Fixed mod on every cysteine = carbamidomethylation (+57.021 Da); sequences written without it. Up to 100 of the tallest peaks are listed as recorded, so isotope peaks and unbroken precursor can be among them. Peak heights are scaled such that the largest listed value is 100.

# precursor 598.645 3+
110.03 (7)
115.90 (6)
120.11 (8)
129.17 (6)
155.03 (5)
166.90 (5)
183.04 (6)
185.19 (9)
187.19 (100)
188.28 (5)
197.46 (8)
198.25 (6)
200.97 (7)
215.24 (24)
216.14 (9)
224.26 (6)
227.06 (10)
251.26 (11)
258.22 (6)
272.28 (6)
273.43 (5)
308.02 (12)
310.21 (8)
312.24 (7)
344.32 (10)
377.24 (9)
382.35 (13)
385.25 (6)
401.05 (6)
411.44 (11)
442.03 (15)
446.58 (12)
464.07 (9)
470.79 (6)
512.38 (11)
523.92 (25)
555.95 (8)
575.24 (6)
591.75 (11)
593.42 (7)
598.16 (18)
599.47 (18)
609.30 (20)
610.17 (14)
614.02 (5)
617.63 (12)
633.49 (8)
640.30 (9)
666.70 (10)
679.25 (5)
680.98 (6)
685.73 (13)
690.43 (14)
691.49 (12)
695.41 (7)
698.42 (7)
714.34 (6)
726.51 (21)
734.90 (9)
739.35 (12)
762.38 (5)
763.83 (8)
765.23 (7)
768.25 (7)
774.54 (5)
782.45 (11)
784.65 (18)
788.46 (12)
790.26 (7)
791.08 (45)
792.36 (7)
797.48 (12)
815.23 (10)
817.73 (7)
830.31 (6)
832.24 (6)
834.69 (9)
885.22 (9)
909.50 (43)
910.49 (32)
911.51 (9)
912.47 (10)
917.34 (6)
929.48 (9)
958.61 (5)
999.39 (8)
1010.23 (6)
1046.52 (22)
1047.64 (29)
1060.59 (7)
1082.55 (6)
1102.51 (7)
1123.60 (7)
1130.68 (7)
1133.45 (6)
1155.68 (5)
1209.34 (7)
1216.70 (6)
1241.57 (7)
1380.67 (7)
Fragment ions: y3 at 377.24, y4 at 464.07, y7 at 739.35, y9 at 909.50, y10 at 1046.52, y10 2+ at 523.92, y12 at 1216.70, y12 2+ at 609.30, y13 2+ at 690.43, b2 at 215.24, b3 at 344.32, y2-H2O at 258.22, y6-NH3 at 575.24, a2 at 187.19, H immonium at 110.03, F immonium at 120.11, y9 M+1 at 910.49
Sequence: TLEAYGIHGLFGASTTR, 0.99
Chemical formula: C80H124N22O25; Monoisotopic mass: 1792.9108 Da; Bonds covered: 9 of 16; Measured neutral mass: 1792.913 Da

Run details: Material from Homo sapiens was analysed. Digestion protease: trypsin. Which instrument and fragmentation? Orbitrap Eclipse and HCD. The fragment scans are low resolution (about ±0.5 m/z).